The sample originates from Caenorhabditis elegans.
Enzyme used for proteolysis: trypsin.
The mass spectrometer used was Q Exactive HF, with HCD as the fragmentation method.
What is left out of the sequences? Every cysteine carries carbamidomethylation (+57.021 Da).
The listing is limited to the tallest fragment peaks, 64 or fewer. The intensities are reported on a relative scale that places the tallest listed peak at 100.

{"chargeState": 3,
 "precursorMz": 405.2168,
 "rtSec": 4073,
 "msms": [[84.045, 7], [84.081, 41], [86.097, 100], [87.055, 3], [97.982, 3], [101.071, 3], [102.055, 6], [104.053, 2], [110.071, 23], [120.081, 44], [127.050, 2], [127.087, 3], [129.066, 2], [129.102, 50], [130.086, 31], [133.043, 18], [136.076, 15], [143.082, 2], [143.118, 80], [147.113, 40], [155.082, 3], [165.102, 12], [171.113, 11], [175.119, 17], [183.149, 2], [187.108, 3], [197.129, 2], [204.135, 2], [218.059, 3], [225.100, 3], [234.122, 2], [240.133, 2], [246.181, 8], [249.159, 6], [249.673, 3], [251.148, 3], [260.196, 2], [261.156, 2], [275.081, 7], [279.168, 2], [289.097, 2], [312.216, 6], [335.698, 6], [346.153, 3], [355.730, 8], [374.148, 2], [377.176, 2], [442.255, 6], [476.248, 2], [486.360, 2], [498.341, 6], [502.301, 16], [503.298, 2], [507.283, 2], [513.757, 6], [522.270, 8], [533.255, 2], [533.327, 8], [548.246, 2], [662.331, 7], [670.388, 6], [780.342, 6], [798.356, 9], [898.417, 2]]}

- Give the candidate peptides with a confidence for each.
  GLCGGVHSSIVK
Confidence: secure

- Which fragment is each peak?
  84.081 immonium K-NH3
86.097 immonium L/I
110.071 immonium H
129.102 y1-H2O
130.086 y1-NH3
133.043 immonium C(cam)
143.118 a2
147.113 y1
171.113 b2
218.059 int. CG
225.100 int. HS
246.181 y2
275.081 int. CGG
335.698 y6^2
374.148 int. CGGV
442.255 y9^2
513.757 y10-NH3^2
522.270 y10^2
533.327 y5
670.388 y6

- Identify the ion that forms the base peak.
  The ion immonium L/I gives the peak at m/z 86.097; it corresponds to the immonium ion of leucine or isoleucine.